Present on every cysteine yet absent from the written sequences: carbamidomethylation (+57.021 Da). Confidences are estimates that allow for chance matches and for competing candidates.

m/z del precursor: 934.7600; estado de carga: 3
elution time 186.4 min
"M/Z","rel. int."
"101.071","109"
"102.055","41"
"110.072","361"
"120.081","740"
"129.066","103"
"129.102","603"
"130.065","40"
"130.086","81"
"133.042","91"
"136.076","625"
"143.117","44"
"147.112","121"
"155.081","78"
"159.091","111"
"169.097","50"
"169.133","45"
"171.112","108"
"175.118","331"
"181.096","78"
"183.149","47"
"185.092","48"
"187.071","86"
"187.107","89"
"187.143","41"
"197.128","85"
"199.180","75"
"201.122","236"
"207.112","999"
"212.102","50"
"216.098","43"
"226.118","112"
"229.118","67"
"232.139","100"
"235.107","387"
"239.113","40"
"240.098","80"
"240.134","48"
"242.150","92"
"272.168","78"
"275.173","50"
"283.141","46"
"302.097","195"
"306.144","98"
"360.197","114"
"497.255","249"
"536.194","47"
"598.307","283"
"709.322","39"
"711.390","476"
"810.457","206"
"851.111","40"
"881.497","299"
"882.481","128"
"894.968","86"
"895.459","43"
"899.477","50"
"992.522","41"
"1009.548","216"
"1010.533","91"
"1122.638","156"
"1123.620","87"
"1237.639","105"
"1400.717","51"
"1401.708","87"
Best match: SFADDIGSNNCGYYDLQAVLTHQGR at M+1 90%
Modifications: only the fixed ones
Formula: C119H177N35O42S
Matched intensity: 70%
Bond coverage: 14 of 24
Measured neutral mass: 2801.258 Da (M+1 peak)
Order not shown by the fragments: S1-F2, I6-Y13, Y14-D15
Labelled peaks:
mz,ion
207.112,a(2)
120.081,imm F
136.076,imm Y
711.390,y(6)
235.107,b(2)
110.072,imm H
175.118,y(1)
881.497,y(8)
598.307,y(5)
497.255,y(4)
201.122,DI-CO internal
1009.548,y(9)
810.457,y(7)
302.097,ADD internal
1122.638,y(10)
360.197,y(3)
101.071,imm Q
171.112,IG internal
232.139,y(2)
306.144,b(3)
242.150,LQ internal
133.042,imm C(cam)
187.071,AD internal
229.118,DI internal
1400.717,y(12)
536.194,b(5)
143.117,IG-CO internal
992.522,y(9)-NH3
239.113,TH internal

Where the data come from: Sample origin: Homo sapiens. Sample conditions: material: primary fibroblasts; treatment: interleukin 1-beta; extract: cytoplasmic fraction; method: Q Exactive, data-dependent, label-free. Acquired with HCD fragmentation.